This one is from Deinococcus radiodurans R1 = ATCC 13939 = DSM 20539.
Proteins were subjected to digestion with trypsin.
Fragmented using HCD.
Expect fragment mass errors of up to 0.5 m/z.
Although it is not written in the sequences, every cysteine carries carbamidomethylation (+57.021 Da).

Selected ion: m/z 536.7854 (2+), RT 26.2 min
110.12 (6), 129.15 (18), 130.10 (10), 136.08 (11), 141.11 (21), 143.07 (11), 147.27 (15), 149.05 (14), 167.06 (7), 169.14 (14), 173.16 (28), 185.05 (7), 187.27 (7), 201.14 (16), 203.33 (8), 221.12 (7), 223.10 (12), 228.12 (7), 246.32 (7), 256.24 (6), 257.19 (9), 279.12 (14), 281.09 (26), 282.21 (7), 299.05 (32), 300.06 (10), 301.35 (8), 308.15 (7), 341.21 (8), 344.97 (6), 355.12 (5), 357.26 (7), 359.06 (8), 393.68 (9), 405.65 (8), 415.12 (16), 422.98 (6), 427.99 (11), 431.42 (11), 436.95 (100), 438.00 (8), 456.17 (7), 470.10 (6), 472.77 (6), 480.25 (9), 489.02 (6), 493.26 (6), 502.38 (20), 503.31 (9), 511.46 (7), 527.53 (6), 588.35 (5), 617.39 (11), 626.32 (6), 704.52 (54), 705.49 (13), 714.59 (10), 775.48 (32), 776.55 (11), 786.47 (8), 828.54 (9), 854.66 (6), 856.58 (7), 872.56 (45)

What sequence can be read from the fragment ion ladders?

Taking the precursor at m/z 536.7854 with its charge of 2+, we get a neutral mass of 1071.556 Da.

y ions in order from the C-terminus, measured from water plus a proton (19.018):
y1 147.27: +128.25 = K/Q
y2 246.32: +99.05 = V
y4 431.42: +185.10 = tentatively A + N, or G + K/Q, order unknown
y5 502.38: +70.96 = A
y6 617.39: +115.01 = D
y7 704.52: +87.13 = S
y8 775.48: +70.96 = A
y9 872.56: +97.08 = P
MH+ - last y ion: 200.00 = tentatively A + E, or L/I + S, or T + V, order unknown

Sequence with mass gaps: (200.00 Da)PASDA(185.10 Da)V(K/Q).

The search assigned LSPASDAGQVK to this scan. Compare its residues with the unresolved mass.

- LS: calculated 200.116, observed 200.00
- GQ: calculated 185.080, observed 185.10
Peptide mass: 1071.556 Da (calculated).

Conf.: firm
Fragment matches:
- 147.27: y1
- 246.32: y2
- 431.42: y4
- 502.38: y5
- 617.39: y6
- 704.52: y7
- 775.48: y8
- 872.56: y9
- 436.95: y9++
- 480.25: y10++
- 201.14: b2
- 129.15: y1-H2O
- 357.26: y3-NH3
- 427.99: y9-H2O++
- 173.16: a2
- 705.49: y7 isotope
- 776.55: y8 isotope